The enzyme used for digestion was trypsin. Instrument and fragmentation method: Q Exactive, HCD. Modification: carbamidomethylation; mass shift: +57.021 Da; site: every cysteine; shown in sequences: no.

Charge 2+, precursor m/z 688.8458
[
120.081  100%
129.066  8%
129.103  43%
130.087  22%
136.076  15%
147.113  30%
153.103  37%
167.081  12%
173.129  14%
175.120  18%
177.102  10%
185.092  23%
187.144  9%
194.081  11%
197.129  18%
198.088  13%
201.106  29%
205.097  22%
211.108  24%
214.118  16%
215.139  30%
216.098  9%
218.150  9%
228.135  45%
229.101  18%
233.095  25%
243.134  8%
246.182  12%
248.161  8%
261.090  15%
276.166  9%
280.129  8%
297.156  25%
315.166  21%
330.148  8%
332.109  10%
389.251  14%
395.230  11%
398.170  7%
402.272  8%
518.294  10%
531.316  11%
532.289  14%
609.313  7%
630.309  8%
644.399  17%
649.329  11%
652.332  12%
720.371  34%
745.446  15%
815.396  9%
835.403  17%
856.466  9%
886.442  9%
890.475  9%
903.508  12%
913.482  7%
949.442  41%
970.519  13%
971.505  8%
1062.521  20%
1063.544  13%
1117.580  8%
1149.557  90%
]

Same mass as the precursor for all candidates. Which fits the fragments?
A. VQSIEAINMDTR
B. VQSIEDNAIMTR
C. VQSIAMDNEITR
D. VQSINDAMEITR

D.

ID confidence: almost certain, 99%
Matched peaks: [(175.120, "y1 +R"), (276.166, "y2 +T"), (389.251, "y3 +I"), (518.294, "y4 +E"), (649.329, "y5 +M"), (720.371, "y6 +A"), (835.403, "y7 +D"), (949.442, "y8 +N"), (1062.521, "y9 +I"), (1149.557, "y10 +S"), (228.135, "b2 +VQ"), (315.166, "b3 +S"), (630.309, "y11-H2O^2"), (211.108, "b2-NH3"), (297.156, "b3-H2O")]